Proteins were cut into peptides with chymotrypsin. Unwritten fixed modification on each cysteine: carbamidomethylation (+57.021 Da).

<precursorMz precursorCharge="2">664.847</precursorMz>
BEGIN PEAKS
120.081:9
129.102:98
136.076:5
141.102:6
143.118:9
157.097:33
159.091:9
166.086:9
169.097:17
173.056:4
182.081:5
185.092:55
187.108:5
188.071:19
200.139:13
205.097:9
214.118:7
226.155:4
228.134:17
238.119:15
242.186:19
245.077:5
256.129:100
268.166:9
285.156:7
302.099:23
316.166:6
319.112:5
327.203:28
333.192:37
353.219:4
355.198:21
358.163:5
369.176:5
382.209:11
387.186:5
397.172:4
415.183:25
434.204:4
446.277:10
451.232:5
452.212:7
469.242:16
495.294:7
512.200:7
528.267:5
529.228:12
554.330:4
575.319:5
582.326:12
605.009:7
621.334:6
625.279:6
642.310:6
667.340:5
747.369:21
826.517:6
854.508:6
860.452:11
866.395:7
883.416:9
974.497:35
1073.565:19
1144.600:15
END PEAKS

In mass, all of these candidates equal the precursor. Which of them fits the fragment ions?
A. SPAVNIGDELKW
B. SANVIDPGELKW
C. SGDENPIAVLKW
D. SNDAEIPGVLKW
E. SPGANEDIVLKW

A

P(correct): 0.99
Peaks accounted for: 141.102 internal-PA-CO, 157.097 a2+, 159.091 immonium W, 169.097 internal-PA, 173.056 internal-GD, 185.092 b2+, 205.097 y1+, 214.118 internal-VN, 228.134 a3+, 238.119 b3-H2O+, 242.186 internal-LK, 245.077 internal-DE, 256.129 b3+, 268.166 internal-PAV, 285.156 internal-AVN, 302.099 internal-GDE, 316.166 y2-NH3+, 327.203 a4+, 333.192 y2+, 355.198 b4+, 358.163 internal-DEL, 382.209 internal-PAVN, 415.183 internal-IGDE, 446.277 y3+, 451.232 b5-H2O+, 452.212 b5-NH3+, 469.242 b5+, 495.294 internal-PAVNI, 554.330 a6+, 575.319 y4+, 582.326 b6+, 621.334 y11++, 747.369 y6+, 860.452 y7+, 866.395 b9-NH3+, 883.416 b9+, 974.497 y8+, 1073.565 y9+, 1144.600 y10+